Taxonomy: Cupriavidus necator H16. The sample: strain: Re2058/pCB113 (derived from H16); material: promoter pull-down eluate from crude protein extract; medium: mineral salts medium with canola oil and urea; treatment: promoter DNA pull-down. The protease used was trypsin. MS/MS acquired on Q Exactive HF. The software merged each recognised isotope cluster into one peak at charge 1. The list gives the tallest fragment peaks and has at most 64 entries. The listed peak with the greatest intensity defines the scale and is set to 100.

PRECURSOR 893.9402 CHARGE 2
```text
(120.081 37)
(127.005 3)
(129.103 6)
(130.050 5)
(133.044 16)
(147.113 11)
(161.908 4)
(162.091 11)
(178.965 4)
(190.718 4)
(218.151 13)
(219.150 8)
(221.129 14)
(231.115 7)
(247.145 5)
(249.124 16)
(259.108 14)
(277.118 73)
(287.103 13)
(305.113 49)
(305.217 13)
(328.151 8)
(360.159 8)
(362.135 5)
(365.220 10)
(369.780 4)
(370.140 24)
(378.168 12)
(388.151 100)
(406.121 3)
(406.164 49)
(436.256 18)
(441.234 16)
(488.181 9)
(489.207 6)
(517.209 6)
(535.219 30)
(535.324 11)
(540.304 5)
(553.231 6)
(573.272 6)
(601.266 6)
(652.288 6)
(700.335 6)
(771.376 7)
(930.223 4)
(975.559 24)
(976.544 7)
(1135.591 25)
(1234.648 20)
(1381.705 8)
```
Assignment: (+42.01)-DFTFVC(+57.02)PTEIVAFAK (85%)
Mass error: +0.6 ppm | Bonds covered: 10 of 14 | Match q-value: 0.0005 | From protein: Alkyl hydroperoxide reductase C (H16_A1460, Q0KBM6) | Position in protein: 52-66 | Species: Cupriavidus necator | Order taken from the database: D1-F2, P7-I10
Assignments:
ion	m/z
imm(F)	120.08
y1-H2O	129.10
a1	130.05
imm(C(cam))	133.04
y1	147.11
y2	218.15
int. FV-CO	219.15
int. FT-CO	221.13
int. FT-H2O	231.12
int. FV	247.15
int. FT	249.12
a2	277.12
b2-H2O	287.10
b2	305.11
int. PTE	328.15
y3	365.22
a3	378.17
b3-H2O	388.15
b3	406.16
y4	436.26
int. PTEI	441.23
int. C(+57.02)PTE	488.18
b4-H2O	535.22
y5	535.32
int. PTEIV	540.30
b4	553.23
b5	652.29
y9	975.56
y10	1135.59
y11	1234.65
y12	1381.71